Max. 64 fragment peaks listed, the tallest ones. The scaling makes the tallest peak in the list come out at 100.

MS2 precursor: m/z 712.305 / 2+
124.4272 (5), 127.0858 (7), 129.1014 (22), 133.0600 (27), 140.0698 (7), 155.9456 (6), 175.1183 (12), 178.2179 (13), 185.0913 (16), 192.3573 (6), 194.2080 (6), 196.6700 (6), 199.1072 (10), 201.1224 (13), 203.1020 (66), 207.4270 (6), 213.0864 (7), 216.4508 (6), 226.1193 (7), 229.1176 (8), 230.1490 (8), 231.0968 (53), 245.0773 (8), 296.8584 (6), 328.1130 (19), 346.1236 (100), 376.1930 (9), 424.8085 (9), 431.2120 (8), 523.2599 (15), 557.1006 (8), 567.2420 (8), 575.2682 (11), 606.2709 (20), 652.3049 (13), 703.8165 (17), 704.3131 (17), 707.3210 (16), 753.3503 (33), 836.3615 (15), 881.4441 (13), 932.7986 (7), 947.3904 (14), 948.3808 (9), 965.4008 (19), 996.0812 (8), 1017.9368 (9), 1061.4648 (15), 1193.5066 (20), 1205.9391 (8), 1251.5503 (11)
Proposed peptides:
- TEDLEETKDTEN - 99%
Modifications: none | Chemical formula: C56H90N14O29 | Calculated monoisotopic mass: 1422.5998 Da | Explained intensity: 56% | Organism: Flavobacterium johnsoniae | Measured neutral mass: 1422.595 Da | Order not shown by the fragments: T1-E2, K8-D9, T10-E11
Labelled peaks:
| m/z | ion |
|---|---|
| 133.0600 | y1 |
| 201.1224 | internal DL-CO |
| 203.1020 | a2 |
| 213.0864 | b2-H2O |
| 229.1176 | internal DL |
| 230.1490 | internal TK |
| 231.0968 | b2 |
| 245.0773 | y2-NH3 |
| 328.1130 | b3-H2O |
| 346.1236 | b3 |
| 606.2709 | y5 |
| 707.3210 | y6 |
| 836.3615 | y7 |
| 947.3904 | y8-H2O |
| 948.3808 | y8-NH3 |
| 965.4008 | y8 |
| 1061.4648 | b9 |
| 1193.5066 | y10 |

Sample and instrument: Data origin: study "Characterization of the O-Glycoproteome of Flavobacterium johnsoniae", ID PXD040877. The sample analysed here came from Flavobacterium johnsoniae UW101. Sample details: strain: UW101; extract: SDS-PAGE gel bands, trypsin digest. The proteins underwent trypsin digestion. The mass spectrometer used for acquisition was Orbitrap Fusion Lumos.